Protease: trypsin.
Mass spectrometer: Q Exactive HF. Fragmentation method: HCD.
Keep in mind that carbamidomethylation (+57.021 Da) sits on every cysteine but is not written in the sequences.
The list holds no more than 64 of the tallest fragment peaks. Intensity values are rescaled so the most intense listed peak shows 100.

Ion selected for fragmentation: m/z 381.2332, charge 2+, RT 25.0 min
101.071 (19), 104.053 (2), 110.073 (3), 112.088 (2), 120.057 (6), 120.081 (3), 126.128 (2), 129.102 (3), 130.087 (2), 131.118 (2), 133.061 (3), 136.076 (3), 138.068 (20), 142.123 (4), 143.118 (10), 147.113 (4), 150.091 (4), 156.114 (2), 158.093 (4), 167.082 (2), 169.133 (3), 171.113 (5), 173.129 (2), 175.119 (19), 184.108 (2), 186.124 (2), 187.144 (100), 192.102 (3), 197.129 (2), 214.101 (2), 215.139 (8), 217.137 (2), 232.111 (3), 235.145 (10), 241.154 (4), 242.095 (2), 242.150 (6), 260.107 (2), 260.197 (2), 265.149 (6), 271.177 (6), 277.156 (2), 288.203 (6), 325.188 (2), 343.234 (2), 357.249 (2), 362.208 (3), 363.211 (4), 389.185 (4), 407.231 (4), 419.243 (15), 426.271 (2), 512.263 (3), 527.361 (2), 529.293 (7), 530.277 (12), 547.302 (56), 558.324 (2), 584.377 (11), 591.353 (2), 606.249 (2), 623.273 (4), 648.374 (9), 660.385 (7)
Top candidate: LGAIM(ox)IK (highly likely, 90%)
Formula: C34H64N8O9S
Mass error: +0.2 ppm
Share of listed intensity explained: 14%
Backbone bonds with an ion: 6 of 6
Precursor neutral mass: 760.452 Da
Peak labels: y1 +K at 147.11, y2 +I at 260.20, y3 +M(ox) at 407.23, y5 +AI at 591.35, y6 +G at 648.37, b2 +LG at 171.11, b3 +A at 242.15, y1-H2O at 129.10, y1-NH3 at 130.09, y3-CH4SO at 343.23, y6-CH4SO at 584.38, a2 at 143.12, immonium M at 104.05